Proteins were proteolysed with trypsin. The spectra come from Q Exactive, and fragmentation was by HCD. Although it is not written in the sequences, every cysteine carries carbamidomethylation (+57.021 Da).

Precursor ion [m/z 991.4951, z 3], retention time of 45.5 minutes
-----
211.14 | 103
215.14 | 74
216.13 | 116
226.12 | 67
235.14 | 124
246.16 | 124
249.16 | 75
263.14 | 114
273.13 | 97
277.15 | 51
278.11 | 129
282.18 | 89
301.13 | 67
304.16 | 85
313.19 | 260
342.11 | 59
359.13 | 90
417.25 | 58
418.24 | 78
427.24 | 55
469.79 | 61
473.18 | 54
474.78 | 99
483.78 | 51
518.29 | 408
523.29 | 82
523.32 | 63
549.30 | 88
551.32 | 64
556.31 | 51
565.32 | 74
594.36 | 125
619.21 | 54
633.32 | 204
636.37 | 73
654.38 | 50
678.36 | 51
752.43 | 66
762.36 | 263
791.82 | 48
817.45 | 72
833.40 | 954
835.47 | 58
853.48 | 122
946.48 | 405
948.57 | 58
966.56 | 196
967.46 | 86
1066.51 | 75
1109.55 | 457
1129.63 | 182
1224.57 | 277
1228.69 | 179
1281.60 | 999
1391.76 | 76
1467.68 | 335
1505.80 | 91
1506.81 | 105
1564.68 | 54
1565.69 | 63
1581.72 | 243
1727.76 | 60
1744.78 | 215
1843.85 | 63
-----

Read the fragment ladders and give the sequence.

For the precursor at m/z 991.4951 in charge state 3+, the neutral mass is 2971.463 Da.

Starting from water plus a proton (19.018), the y series reads from the C-terminus:
y2 304.16: +285.14 = a gap that may be E + R, or V + W (this step gives no order)
y3 417.25: +113.09 = L/I
y4 518.29: +101.04 = T
y5 633.32: +115.03 = D
y6 762.36: +129.04 = E
y7 833.40: +71.04 = A
y8 946.48: +113.08 = L/I
y9 1109.55: +163.07 = Y
y10 1224.57: +115.02 = D
y11 1281.60: +57.03 = G
y12 1467.68: +186.08 = W
y13 1581.72: +114.04 = N
y14 1744.78: +163.06 = Y
y15 1843.85: +99.07 = V
From the last y ion up to MH+: 1128.62 = a gap (residues unknown)

Beginning at a proton (1.007), read the b ions from the N-terminus:
b ion 313.19: +312.18 = possibly R + R
b ion 523.32: +210.13 = a gap that may be L/I + P (this step gives no order)
b ion 594.36: +71.04 = A
b ion 752.43: +158.07 = a gap that may be A + S, or G + T (this step gives no order)
b ion 853.48: +101.05 = T
b ion 966.56: +113.08 = L/I
b ion 1129.63: +163.07 = Y
b ion 1228.69: +99.06 = V
b ion 1391.76: +163.07 = Y
b ion 1505.80: +114.04 = N

Together the steps give [312.18 Da][210.13 Da]A[158.07 Da]TLYVYNWGDYLAEDTL[285.14 Da], with each open stretch written as its mass. Mass does not tell L from I, so L stands for either.

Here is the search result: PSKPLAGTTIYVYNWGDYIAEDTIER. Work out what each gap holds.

- PSK: calculated 312.180, observed 312.18
- PL: calculated 210.137, observed 210.13
- GT: calculated 158.069, observed 158.07
- ER: calculated 285.144, observed 285.14
The peptide's calculated mass is 2971.460 Da.

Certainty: 99%
Peaks accounted for:
- y_2, 304.16
- y_3, 417.25
- y_4, 518.29
- y_5, 633.32
- y_6, 762.36
- y_7, 833.40
- y_8, 946.48
- y_9, 1109.55
- y_10, 1224.57
- y_11, 1281.60
- y_12, 1467.68
- y_13, 1581.72
- y_14, 1744.78
- y_15, 1843.85
- b_3, 313.19
- b_5, 523.32
- b_6, 594.36
- b_8, 752.43
- b_9, 853.48
- b_9^2, 427.24
- b_10, 966.56
- b_10^2, 483.78
- b_11, 1129.63
- b_11^2, 565.32
- b_12, 1228.69
- b_13, 1391.76
- b_14, 1505.80
- y_14-17, 1727.76
- b_9-18, 835.47
- b_9-18^2, 418.24
- b_10-18^2, 474.78
- b_11-18^2, 556.31
- int(PL), 211.14
- int(TI), 215.14
- int(SK), 216.13
- int(YV-28), 235.14
- int(IY-28), 249.16
- int(YV), 263.14
- int(NW-28), 273.13
- int(IY), 277.15
- int(YN), 278.11
- int(PLA), 282.18
- int(NW), 301.13
- int(WGD), 359.13
- int(NWGD), 473.18
- b_14 isotope, 1506.81